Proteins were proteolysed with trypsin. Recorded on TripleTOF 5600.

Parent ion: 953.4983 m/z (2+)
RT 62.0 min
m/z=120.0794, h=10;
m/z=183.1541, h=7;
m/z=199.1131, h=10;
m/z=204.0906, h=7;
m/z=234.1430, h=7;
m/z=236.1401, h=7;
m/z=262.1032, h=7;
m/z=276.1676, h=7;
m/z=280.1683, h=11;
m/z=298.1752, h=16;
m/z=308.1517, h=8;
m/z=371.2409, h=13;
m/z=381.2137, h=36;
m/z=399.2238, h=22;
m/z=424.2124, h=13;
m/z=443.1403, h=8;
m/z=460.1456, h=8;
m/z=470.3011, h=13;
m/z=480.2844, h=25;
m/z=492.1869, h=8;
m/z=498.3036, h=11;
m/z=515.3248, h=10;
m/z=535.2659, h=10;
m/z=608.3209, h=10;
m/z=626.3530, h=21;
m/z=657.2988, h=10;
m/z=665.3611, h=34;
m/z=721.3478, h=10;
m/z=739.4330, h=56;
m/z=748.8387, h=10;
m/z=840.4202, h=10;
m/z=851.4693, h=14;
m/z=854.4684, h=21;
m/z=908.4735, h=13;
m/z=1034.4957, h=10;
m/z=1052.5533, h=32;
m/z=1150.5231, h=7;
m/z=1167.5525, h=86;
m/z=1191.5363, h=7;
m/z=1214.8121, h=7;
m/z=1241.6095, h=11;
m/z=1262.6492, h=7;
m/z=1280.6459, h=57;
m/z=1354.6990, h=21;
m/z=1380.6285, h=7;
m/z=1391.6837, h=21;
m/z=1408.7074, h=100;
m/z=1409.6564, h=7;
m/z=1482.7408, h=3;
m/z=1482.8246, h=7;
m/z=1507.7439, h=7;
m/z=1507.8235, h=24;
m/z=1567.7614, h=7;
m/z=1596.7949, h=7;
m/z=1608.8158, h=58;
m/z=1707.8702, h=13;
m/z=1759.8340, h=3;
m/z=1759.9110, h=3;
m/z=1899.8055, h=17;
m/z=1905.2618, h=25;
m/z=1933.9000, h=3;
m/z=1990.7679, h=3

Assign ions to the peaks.
| m/z | ion |
|---|---|
| 424.21 | y3 +NYK |
| 665.36 | y5 +LQ |
| 851.47 | y7 +SV |
| 908.47 | y8 +G |
| 1052.55 | y10 +GS |
| 1167.55 | y11 +D |
| 1280.65 | y12 +I |
| 1408.71 | y13 +Q |
| 1608.82 | y15 +TV |
| 1707.87 | y16 +V |
| 298.18 | b3 +TPV |
| 399.22 | b4 +T |
| 626.35 | b6 +VQ |
| 739.43 | b7 +I |
| 854.47 | b8 +D |
| 1354.70 | b14 |
| 1596.79 | b16 +QN |
| 1759.91 | b17 +Y |
| 1150.52 | y11-NH3 |
| 1262.65 | y12-H2O |
| 1391.68 | y13-NH3 |
| 280.17 | b3-H2O |
| 381.21 | b4-H2O |
| 480.28 | b5-H2O |

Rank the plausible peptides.
TPVTVQIDGSGSVLQNYK
Chance of being right: 99%